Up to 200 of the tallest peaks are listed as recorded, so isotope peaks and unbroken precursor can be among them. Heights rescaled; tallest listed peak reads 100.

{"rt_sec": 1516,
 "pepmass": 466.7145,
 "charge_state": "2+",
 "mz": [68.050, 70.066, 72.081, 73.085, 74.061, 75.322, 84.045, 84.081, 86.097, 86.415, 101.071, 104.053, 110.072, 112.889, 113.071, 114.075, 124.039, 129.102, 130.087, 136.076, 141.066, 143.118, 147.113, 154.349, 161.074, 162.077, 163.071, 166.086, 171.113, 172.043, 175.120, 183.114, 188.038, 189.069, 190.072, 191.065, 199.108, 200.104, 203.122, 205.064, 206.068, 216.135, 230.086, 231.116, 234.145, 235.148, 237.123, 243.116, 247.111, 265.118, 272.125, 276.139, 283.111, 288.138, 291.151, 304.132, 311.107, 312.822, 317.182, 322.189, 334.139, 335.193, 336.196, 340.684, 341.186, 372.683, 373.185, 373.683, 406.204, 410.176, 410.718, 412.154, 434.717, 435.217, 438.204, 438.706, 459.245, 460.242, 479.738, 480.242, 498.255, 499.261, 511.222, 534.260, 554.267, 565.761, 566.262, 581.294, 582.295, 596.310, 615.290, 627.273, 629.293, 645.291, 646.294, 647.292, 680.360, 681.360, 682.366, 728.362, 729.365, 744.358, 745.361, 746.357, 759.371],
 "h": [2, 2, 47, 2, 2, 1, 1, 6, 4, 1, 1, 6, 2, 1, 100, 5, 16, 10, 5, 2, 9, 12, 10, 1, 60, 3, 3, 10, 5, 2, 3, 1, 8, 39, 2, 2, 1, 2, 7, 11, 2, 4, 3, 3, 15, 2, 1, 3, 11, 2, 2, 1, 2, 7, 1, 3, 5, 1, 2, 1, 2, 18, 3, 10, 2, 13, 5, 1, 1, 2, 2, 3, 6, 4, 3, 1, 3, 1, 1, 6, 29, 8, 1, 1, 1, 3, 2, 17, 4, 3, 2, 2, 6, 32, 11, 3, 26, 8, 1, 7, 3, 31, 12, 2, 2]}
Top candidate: GMVM[Oxidation]YTSK
Assignment confidence: near certain
Lower-ranked matches: none close
Precursor mass error: +0.1 ppm
Matched intensity: 66%
Bonds covered: 7 of 7
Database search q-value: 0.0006
Observed mass: 931.414 Da
Peak identities:
147.113: y1
234.145: y2
335.193: y3
498.255: y4
645.291: y5
744.358: y6
372.683: y6(2+)
438.204: y7(2+)
189.069: b2
288.138: b3
129.102: y1-18
130.087: y1-17
216.135: y2-18
317.182: y3-18
480.242: y4-18
581.294: y5-64
680.360: y6-64
340.684: y6-64(2+)
406.204: y7-64(2+)
161.074: a2
434.717: parent-64(2+)
203.122: internal MV-28
231.116: internal MV
237.123: internal YT-28
247.111: internal VM[Oxidation]
265.118: internal YT
283.111: internal M[Oxidation]Y-28
311.107: internal M[Oxidation]Y
410.176: internal VM[Oxidation]Y
412.154: internal M[Oxidation]YT
511.222: internal VM[Oxidation]YT
72.081: imm. V
74.061: imm. T
84.081: imm. K-17
104.053: imm. M
136.076: imm. Y
73.085: imm. V iso1
162.077: a2 iso1
190.072: b2 iso1
235.148: y2 iso1
336.196: y3 iso1
341.186: y6-64(2+) iso1
373.185: y6(2+) iso1
435.217: parent-64(2+) iso1
438.706: y7(2+) iso1
499.261: y4 iso1
582.295: y5-64 iso1
646.294: y5 iso1
647.292: y5 iso2
681.360: y6-64 iso1
682.366: y6-64 iso2
745.361: y6 iso1

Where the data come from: Digestion: trypsin. Acquisition instrument: Q Exactive HF.